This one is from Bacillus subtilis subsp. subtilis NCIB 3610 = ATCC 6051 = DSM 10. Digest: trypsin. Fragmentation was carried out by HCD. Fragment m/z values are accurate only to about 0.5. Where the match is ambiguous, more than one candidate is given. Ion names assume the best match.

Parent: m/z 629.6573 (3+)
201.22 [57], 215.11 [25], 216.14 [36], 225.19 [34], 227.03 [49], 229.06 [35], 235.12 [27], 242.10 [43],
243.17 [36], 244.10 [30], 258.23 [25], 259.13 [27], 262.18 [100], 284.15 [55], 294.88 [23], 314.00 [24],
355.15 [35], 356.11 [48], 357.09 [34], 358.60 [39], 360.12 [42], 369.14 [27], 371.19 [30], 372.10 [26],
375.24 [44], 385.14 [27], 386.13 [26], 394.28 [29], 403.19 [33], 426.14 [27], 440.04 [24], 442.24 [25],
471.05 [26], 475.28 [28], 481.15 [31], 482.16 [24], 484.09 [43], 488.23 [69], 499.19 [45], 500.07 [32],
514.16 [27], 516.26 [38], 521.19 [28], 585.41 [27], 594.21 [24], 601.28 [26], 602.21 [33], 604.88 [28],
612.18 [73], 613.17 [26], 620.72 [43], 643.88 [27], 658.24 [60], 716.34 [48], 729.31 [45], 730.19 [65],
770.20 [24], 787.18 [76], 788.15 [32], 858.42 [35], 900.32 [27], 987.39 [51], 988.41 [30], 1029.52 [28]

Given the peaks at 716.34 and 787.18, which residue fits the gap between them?
The gap is 70.84, which matches alanine (A), residue mass 71.04.

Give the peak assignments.
y2 = 262.18 | y3 = 375.24 | y4 = 488.23 | y5 = 601.28 | y6 = 658.24 | y7 = 729.31 | y8 = 858.42 | y9 = 987.39 | y13^2 = 730.19 | b2 = 229.06 | b6 = 716.34 | b7 = 787.18 | b7^2 = 394.28 | b8 = 900.32 | b9 = 1029.52 | b12^2 = 643.88 | b7-17 = 770.20 | b7 13C = 788.15 | y9 13C = 988.41

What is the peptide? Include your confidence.
1. IDQAC(cam)QALEEAGILIKD (0.99)

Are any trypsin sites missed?
Missed cleavage count: 1; located after K16.

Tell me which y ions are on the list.
y2, y3, y4, y5, y6, y7, y8, y9 and y13.

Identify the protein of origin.
Transcription repressor NadR (nadR, P39667), residues 164 to 180.